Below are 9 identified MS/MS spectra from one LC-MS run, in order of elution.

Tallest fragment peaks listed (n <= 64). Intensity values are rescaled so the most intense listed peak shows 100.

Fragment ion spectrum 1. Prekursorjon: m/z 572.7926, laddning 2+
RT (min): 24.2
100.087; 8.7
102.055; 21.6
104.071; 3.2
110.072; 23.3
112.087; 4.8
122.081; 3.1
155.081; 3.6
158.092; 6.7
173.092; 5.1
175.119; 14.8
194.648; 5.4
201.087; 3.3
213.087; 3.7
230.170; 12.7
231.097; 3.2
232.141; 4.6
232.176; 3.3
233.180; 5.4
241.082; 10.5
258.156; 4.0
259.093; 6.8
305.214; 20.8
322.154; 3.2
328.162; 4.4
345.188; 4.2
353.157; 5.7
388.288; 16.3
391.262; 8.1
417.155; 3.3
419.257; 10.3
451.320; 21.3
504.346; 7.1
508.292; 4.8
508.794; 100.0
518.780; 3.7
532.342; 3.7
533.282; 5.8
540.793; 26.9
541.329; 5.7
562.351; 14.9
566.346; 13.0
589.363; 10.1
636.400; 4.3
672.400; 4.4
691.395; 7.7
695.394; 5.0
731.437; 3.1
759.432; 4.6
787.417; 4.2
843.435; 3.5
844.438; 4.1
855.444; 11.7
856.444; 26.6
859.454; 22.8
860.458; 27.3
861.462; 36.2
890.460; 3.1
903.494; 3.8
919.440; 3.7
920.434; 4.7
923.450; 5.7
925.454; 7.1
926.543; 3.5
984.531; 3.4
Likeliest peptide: [+304.2071]-NLGM[+15.9949]SM[+15.9949]R (90%)
Assignments:
175.12	y1
322.15	y2
419.26	b1
532.34	b2
589.36	b3
158.09	y1-NH3
258.16	y2-CH4SO
345.19	y3-CH4SO
672.40	b4-CH4SO
759.43	b5-CH4SO
391.26	a1
504.35	a2
540.79	parent-CH4SO^2+
112.09	Imm-R-NH3
305.21	cleaved tag

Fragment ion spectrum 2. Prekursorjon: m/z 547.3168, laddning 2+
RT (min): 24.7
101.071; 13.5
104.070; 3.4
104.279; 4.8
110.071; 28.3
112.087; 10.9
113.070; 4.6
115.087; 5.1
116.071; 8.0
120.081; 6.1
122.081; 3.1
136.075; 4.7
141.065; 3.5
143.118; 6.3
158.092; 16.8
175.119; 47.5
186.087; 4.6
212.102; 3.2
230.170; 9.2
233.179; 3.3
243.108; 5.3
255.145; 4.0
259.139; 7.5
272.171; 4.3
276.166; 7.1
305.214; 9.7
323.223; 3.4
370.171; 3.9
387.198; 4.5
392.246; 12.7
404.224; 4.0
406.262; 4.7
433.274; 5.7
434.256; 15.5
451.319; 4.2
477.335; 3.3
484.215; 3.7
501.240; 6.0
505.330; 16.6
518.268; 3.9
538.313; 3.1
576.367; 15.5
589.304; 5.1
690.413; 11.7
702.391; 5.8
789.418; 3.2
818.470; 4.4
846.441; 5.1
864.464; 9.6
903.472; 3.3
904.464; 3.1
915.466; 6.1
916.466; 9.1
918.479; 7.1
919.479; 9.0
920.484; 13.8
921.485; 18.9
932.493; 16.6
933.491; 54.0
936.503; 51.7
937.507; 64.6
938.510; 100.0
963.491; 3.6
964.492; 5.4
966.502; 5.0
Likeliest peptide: [+304.2071]-SLANQTR (99%)
Assignments:
175.12	y1
276.17	y2
404.22	y3
518.27	y4
589.30	y5
702.39	y6
392.25	b1
505.33	b2
576.37	b3
690.41	b4
818.47	b5
158.09	y1-NH3
259.14	y2-NH3
387.20	y3-NH3
501.24	y4-NH3
477.34	a2
538.31	parent-H2O^2+
101.07	Imm-Q
112.09	Imm-R-NH3
305.21	cleaved tag

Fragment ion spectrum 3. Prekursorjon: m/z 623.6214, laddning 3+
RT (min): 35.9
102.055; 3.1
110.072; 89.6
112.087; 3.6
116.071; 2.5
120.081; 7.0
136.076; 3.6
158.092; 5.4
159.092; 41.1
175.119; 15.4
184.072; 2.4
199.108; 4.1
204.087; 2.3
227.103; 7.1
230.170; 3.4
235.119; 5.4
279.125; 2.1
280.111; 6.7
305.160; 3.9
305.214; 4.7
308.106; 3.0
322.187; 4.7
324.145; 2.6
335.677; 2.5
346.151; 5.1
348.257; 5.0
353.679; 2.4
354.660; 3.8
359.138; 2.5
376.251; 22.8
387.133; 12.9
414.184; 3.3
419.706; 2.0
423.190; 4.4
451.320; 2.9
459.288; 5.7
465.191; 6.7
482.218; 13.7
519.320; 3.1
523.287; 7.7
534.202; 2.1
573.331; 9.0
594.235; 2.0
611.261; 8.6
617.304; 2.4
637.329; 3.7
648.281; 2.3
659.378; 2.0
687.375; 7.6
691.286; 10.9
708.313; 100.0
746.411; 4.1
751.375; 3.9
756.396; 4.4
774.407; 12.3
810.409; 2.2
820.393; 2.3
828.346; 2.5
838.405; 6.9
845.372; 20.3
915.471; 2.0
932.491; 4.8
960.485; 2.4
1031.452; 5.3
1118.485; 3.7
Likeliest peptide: [+304.2071]-AM[+15.9949]NNSWHPEC[+57.0215]FR (99%)
Assignments:
175.12	y1
322.19	y2
482.22	y3
611.26	y4
708.31	y5
354.66	y5^2+
845.37	y6
423.19	y6^2+
1031.45	y7
1118.49	y8
376.25	b1
523.29	b2
637.33	b3
751.38	b4
838.41	b5
158.09	y1-NH3
305.16	y2-NH3
465.19	y3-NH3
594.24	y4-NH3
691.29	y5-NH3
828.35	y6-NH3
414.18	y6-H2O^2+
459.29	b2-CH4SO
573.33	b3-CH4SO
687.38	b4-CH4SO
774.41	b5-CH4SO
820.39	b5-H2O
960.49	b6-CH4SO
348.26	a1
810.41	a5
199.11	internal PE-CO
227.10	internal PE
235.12	internal HP
280.11	internal C[+57.0215]F-CO
308.11	internal C[+57.0215]F
324.15	internal WH
387.13	internal PEC[+57.0215]
534.20	internal PEC[+57.0215]F
102.06	Imm-E
110.07	Imm-H
112.09	Imm-R-NH3
120.08	Imm-F
159.09	Imm-W
305.21	cleaved tag

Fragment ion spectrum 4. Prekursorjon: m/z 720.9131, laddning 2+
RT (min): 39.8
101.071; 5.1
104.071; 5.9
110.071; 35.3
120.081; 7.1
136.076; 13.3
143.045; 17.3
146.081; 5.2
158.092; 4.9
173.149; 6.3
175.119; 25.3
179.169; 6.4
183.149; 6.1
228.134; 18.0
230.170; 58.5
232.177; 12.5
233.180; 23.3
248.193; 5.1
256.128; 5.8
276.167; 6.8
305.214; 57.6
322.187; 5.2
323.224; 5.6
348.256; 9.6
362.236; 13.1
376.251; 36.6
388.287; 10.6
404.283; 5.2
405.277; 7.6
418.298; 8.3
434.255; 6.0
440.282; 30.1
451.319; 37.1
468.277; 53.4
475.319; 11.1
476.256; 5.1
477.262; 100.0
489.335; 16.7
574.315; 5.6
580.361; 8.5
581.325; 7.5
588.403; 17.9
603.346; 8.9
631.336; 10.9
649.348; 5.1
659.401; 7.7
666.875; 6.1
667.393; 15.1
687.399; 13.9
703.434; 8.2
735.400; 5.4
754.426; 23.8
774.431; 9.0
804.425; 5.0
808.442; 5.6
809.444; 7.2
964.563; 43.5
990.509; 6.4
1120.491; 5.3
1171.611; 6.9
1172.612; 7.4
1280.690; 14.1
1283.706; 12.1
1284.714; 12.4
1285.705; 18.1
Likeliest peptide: [+304.2071]-GDPLSSEK[+304.2071] (99%)
Assignments:
451.32	y1
580.36	y2
667.39	y3
754.43	y4
434.26	y5^2+
964.56	y6
362.24	b1
477.26	b2
574.32	b3
687.40	b4
774.43	b5
990.51	b7
659.40	a4
305.21	cleaved tag

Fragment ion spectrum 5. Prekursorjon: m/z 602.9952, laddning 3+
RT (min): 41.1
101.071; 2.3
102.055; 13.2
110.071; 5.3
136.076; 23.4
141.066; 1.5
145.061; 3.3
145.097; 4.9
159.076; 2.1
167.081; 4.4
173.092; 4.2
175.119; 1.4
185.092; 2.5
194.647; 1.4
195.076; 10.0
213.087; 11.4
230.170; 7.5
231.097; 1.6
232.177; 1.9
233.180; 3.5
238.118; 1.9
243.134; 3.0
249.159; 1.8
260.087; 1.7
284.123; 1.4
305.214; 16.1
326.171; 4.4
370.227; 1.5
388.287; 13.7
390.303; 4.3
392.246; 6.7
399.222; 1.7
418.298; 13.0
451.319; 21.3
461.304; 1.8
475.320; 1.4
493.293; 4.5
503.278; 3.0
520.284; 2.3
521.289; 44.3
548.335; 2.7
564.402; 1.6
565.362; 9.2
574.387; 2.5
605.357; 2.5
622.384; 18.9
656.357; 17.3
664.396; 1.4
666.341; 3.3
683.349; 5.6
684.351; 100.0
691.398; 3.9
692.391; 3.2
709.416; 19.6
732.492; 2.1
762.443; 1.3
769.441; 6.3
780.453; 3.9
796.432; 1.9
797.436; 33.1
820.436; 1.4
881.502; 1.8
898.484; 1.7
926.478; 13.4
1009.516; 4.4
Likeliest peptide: [+304.2071]-SEYIETASGNK[+304.2071] (99%)
Assignments:
451.32	y1
565.36	y2
622.38	y3
709.42	y4
780.45	y5
881.50	y6
392.25	b1
521.29	b2
684.35	b3
797.44	b4
926.48	b5
548.34	y2-NH3
605.36	y3-NH3
692.39	y4-NH3
762.44	y5-H2O
503.28	b2-H2O
666.34	b3-H2O
1009.52	b6-H2O
493.29	a2
656.36	a3
769.44	a4
898.48	a5
141.07	internal AS-H2O
145.06	internal SG
145.10	internal TA-CO
159.08	internal AS
173.09	internal TA
213.09	internal ET-H2O
231.10	internal ET
243.13	internal IE
102.06	Imm-E
136.08	Imm-Y
305.21	cleaved tag

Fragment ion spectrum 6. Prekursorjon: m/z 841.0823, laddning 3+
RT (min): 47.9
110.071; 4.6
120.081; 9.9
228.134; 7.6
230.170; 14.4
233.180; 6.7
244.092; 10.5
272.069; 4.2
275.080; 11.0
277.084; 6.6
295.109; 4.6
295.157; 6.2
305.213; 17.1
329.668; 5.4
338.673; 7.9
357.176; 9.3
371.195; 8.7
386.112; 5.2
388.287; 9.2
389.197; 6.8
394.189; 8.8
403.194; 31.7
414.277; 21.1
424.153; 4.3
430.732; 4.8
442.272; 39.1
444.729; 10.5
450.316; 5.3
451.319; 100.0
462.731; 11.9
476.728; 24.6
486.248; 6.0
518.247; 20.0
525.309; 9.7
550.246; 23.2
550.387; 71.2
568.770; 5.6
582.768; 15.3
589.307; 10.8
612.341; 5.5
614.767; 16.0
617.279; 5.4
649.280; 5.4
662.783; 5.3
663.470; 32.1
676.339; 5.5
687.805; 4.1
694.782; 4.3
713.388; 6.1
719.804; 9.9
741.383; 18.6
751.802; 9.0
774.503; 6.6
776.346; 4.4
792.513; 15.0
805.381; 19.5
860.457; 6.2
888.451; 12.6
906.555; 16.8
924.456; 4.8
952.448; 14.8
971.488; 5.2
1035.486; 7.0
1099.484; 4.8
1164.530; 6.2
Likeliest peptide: [+304.2071]-HM[+15.9949]SEFM[+15.9949]EC[+57.0215]NLNELVK[+304.2071] (99%)
Assignments:
451.32	y1
550.39	y2
663.47	y3
792.51	y4
906.56	y5
442.27	b1
589.31	b2
295.16	b2^2+
676.34	b3
338.67	b3^2+
805.38	b4
403.19	b4^2+
952.45	b5
476.73	b5^2+
1099.48	b6
550.25	b6^2+
614.77	b7^2+
694.78	b8^2+
751.80	b9^2+
774.50	y4-H2O
525.31	b2-CH4SO
612.34	b3-CH4SO
329.67	b3-H2O^2+
741.38	b4-CH4SO
394.19	b4-H2O^2+
888.45	b5-CH4SO
1035.49	b6-CH4SO
1164.53	b7-CH4SO
414.28	a1
924.46	a5
228.13	internal NL
244.09	internal NE
275.08	internal C[+57.0215]N
277.08	internal M[+15.9949]E
295.11	internal FM[+15.9949]
357.18	internal LNE
424.15	internal EFM[+15.9949]
110.07	Imm-H
120.08	Imm-F
305.21	cleaved tag

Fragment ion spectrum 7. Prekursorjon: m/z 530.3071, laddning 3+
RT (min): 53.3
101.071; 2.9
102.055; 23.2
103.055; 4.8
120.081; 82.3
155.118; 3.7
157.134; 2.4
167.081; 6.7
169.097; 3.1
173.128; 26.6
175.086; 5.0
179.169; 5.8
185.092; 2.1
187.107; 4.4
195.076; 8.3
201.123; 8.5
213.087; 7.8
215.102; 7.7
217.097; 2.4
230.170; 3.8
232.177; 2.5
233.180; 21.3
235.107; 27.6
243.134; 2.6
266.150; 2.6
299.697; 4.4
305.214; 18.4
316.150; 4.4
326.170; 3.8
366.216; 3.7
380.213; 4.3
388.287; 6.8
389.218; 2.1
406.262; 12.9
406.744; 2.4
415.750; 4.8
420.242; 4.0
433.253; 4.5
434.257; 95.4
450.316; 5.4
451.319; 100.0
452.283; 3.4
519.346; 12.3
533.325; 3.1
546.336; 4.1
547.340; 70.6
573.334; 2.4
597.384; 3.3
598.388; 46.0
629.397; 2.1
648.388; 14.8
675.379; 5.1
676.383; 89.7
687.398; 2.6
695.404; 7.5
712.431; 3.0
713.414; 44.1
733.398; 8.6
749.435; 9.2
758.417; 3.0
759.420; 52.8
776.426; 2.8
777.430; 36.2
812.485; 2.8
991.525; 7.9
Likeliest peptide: [+304.2071]-ELETVDFK[+304.2071] (99%)
Assignments:
451.32	y1
598.39	y2
299.70	y2^2+
713.41	y3
812.49	y4
406.74	y4^2+
434.26	b1
547.34	b2
676.38	b3
777.43	b4
991.53	b6
695.40	y3-H2O
759.42	b4-H2O
406.26	a1
519.35	a2
648.39	a3
749.44	a4
173.13	internal TV-CO
187.11	internal VD-CO
201.12	internal TV
215.10	internal VD
243.13	internal LE
316.15	internal TVD
102.06	Imm-E
120.08	Imm-F
305.21	cleaved tag

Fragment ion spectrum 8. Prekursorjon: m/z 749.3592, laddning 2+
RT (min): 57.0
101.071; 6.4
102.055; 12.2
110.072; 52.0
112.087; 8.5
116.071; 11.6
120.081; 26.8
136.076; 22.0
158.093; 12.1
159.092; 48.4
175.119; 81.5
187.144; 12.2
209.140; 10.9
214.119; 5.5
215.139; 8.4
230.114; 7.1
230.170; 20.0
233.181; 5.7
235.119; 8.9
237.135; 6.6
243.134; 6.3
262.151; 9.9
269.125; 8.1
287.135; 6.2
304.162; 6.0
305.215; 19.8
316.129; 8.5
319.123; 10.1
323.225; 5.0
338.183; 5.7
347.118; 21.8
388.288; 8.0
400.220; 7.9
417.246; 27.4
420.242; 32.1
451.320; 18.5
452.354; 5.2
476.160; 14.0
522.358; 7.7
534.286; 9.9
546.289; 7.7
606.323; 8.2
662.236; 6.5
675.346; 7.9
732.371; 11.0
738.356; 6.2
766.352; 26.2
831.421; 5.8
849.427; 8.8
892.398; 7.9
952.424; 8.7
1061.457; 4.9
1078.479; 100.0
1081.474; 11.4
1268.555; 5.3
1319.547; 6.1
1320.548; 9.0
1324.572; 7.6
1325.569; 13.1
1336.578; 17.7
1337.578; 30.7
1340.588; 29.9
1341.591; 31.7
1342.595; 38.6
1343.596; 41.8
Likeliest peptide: [+304.2071]-DWC[+57.0215]WELER (99%)
Assignments:
175.12	y1
304.16	y2
417.25	y3
546.29	y4
732.37	y5
892.40	y6
1078.48	y7
420.24	b1
606.32	b2
766.35	b3
952.42	b4
1081.47	b5
158.09	y1-NH3
287.14	y2-NH3
400.22	y3-NH3
1061.46	y7-NH3
738.36	a3
476.16	internal C[+57.0215]WE
662.24	internal WC[+57.0215]WE
102.06	Imm-E
112.09	Imm-R-NH3
159.09	Imm-W
305.22	cleaved tag

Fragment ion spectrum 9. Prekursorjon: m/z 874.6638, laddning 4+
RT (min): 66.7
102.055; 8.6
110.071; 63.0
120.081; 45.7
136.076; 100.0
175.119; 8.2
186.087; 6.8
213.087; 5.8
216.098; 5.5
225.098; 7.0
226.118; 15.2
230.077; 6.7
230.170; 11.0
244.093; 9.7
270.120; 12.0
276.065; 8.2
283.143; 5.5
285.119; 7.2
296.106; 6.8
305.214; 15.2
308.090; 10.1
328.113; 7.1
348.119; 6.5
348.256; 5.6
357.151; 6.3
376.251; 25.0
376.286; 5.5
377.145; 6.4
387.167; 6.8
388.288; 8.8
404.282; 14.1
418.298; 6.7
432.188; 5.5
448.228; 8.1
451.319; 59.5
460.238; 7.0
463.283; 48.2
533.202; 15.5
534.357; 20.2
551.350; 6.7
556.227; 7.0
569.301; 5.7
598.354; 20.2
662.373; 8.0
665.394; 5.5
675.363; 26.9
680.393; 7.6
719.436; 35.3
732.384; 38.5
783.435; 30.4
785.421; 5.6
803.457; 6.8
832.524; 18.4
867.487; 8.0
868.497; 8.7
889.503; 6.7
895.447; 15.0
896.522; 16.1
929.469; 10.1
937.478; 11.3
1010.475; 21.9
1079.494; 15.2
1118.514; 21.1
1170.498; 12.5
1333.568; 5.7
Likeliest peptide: [+304.2071]-ASPDGYDC[+57.0215]YFDNVGGEFSNTVIGQM[+15.9949]K[+304.2071] (90%)
Assignments:
451.32	y1
598.35	y2
783.44	y4
896.52	y5
376.25	b1
463.28	b2
675.36	b4
732.38	b5
895.45	b6
1010.48	b7
1170.50	b8
1333.57	b9
534.36	y2-CH4SO
719.44	y4-CH4SO
832.52	y5-CH4SO
348.26	a1
186.09	internal GQ
213.09	internal PD
216.10	internal NT
230.08	internal DN
244.09	internal GGE
276.07	internal DC[+57.0215]
377.15	internal FDN
102.06	Imm-E
120.08	Imm-F
136.08	Imm-Y
305.21	cleaved tag

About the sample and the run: The material is from Homo sapiens. Sample conditions: strain: PC3; fraction: 7. Peptides were generated by digestion with trypsin. These are HCD spectra acquired on Q Exactive.